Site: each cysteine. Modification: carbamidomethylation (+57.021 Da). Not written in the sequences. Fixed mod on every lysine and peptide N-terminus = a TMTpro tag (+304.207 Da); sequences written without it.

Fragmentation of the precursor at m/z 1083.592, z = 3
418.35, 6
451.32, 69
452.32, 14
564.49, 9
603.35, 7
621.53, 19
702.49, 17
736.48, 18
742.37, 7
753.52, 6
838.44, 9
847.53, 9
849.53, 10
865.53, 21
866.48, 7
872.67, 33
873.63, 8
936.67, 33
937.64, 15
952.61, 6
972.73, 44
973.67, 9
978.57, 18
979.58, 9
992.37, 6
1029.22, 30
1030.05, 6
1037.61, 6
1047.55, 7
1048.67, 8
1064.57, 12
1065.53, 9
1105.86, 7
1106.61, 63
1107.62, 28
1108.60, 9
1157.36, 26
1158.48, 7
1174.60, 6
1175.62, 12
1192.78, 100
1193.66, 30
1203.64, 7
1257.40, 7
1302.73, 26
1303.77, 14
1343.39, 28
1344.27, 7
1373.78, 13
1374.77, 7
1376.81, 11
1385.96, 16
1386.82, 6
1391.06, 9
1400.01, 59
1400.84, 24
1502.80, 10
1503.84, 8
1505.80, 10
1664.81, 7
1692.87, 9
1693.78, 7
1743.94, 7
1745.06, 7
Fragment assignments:
| m/z | ion |
|---|---|
| 418.35 | b1 |
| 451.32 | y1 |
| 452.32 | y1 13C |
| 564.49 | y2 |
| 603.35 | b3 |
| 621.53 | y3 |
| 702.49 | b4 |
| 736.48 | y4 |
| 753.52 | y11^2+ |
| 847.53 | y5-H2O |
| 849.53 | b5 |
| 865.53 | y5 |
| 866.48 | y5 13C |
| 872.67 | b13^2+ |
| 936.67 | y6 |
| 937.64 | y6 13C |
| 972.73 | b15^2+ |
| 978.57 | b6 |
| 979.58 | b6 13C |
| 1029.22 | b16^2+ |
| 1047.55 | y7-NH3 |
| 1064.57 | y7 |
| 1065.53 | y7 13C |
| 1106.61 | b7 |
| 1107.62 | b7 13C |
| 1157.36 | b18^2+ |
| 1174.60 | y8-H2O |
| 1175.62 | y8-NH3 |
| 1192.78 | b19^2+ or y8 |
| 1203.64 | b8 |
| 1257.40 | b20^2+ |
| 1302.73 | b9 |
| 1303.77 | b9 13C |
| 1343.39 | b22^2+ |
| 1373.78 | b10 |
| 1374.77 | b10 13C |
| 1376.81 | y10 |
| 1400.01 | b23^2+ |
| 1502.80 | b11 |
| 1503.84 | b11 13C |
| 1505.80 | y11 |
| 1743.94 | b13 |
| 1745.06 | b13 13C |
Proposed peptides:
  LANVFEQPVAEQIEAIQQAEDGLK 0.99
Mods: only the fixed ones; Monoisotopic mass: 3247.7586 Da; Bonds covered: 21 of 23; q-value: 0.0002; Species: Homo sapiens; Neutral mass: 3247.754 Da

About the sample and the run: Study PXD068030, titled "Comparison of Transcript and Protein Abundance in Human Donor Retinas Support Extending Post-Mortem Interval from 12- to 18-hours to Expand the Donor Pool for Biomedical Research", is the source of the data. Sample origin: Homo sapiens. Conditions of this sample: material: retina (macular punch inferior to fovea); mixed in multiplex: post-mortem interval 12 h and 18 h, 7 donors; fraction: high pH fraction 27% acetonitrile. Digestion of the proteins employed trypsin. Instrument: Orbitrap Eclipse; fragmentation: CID. MS2 resolution: low (0.5 m/z tolerance).